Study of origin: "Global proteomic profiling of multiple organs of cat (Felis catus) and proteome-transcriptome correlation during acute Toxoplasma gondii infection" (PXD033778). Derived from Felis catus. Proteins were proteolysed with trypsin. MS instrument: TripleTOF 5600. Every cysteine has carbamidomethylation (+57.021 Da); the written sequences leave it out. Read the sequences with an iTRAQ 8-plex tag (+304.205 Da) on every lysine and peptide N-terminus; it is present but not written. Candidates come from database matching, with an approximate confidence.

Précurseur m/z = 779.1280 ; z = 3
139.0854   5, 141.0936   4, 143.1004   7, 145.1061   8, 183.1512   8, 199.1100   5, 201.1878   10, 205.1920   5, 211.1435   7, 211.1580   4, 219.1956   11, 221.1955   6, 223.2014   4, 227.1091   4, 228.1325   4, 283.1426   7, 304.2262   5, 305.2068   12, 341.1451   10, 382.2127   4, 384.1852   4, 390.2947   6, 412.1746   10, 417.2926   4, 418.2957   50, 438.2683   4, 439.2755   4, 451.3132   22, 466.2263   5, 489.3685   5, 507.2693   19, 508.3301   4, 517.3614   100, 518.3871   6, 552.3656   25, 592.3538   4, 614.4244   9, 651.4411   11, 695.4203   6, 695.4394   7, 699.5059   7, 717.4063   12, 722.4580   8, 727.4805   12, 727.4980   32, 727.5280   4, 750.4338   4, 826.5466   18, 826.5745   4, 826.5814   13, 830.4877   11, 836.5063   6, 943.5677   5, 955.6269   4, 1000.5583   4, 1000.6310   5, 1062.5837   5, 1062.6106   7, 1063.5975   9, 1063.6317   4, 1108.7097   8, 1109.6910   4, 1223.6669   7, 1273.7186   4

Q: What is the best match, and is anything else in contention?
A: LVPLVQATFPENAVTK
Estimated confidence: 99%

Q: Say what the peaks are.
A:
- 211.1435: internal PL
- 228.1325: internal VQ
- 341.1451: internal PEN
- 390.2947: a1
- 418.2957: b1
- 438.2683: internal PLVQ
- 451.3132: y1
- 489.3685: a2
- 517.3614: b2
- 552.3656: y2
- 614.4244: b3
- 651.4411: y3
- 699.5059: a4
- 722.4580: y4
- 727.4980: b4
- 826.5745: b5
- 836.5063: y5
- 1062.6106: y7
- 1108.7097: b8-H2O
- 1109.6910: b8-NH3

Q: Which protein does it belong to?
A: Ankyrin 1 (ANK1, A0ABI8A0S6), residues 1127 to 1142.

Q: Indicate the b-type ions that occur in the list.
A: b1, b2, b3, b4 and b5.

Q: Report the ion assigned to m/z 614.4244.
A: The signal at m/z 614.4244 is annotated b3: the first 3 residues (LVP), charge 1+.